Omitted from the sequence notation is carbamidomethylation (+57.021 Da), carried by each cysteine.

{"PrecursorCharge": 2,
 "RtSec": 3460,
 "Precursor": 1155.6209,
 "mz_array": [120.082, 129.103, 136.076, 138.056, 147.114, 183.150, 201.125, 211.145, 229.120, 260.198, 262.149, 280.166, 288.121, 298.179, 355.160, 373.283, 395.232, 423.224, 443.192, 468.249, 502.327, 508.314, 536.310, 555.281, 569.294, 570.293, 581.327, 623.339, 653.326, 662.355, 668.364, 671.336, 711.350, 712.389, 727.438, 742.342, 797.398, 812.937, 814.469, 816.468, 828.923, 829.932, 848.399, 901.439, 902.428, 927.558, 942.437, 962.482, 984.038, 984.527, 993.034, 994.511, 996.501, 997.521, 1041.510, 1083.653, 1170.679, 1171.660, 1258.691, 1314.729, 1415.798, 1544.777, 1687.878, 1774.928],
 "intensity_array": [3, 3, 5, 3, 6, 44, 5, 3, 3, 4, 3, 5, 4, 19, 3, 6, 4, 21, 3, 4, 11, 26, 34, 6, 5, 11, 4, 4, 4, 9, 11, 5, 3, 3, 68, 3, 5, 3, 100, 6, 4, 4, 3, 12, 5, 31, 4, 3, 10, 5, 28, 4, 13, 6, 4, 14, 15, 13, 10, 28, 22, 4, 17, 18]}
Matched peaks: 814.469 [y7+], 727.438 [y6+], 183.150 [internal LP-CO], 536.310 [b5+], 927.558 [y8+], 1314.729 [y13+], 993.034 [y20++], 508.314 [a5+], 1415.798 [y14+], 423.224 [b4+], 298.179 [a3+], 1774.928 [y18+], 1687.878 [y17+], 1170.679 [y11+], 1083.653 [y10+], 996.501 [b10+], 570.293 [internal PISGSQ], 502.327 [y4+], 984.038 [y20-H2O++], 662.355 [b7-H2O+], 147.114 [y1+], 373.283 [y3+], 984.527 [y20-NH3++], 201.125 [internal IS], 395.232 [a4+], 260.198 [y2+], 468.249 [internal PQEL], 623.339 [b6+], 355.160 [internal PQE], 129.103 [y1-H2O+], 211.145 [internal LP]
Peptide matches:
  [Gln->pyro-Glu]-QTLPISGSQTGSSGVISPQELLK [high]
Modifications: cyclisation to pyroglutamate on the N-terminus | Share of listed intensity explained: 78% | Bond coverage: 15 of 22 | Protein match: mRNA-decapping enzyme 1B (DCP1B, Q8IZD4) | Precursor neutral mass: 2309.227 Da | Residues whose order the peaks leave open: Q1-L3, G7-Q9, G11-S12, G14-V15, P18-Q19

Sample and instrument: Sample organism: Homo sapiens. The enzyme used for digestion was trypsin. Fragmentation by HCD.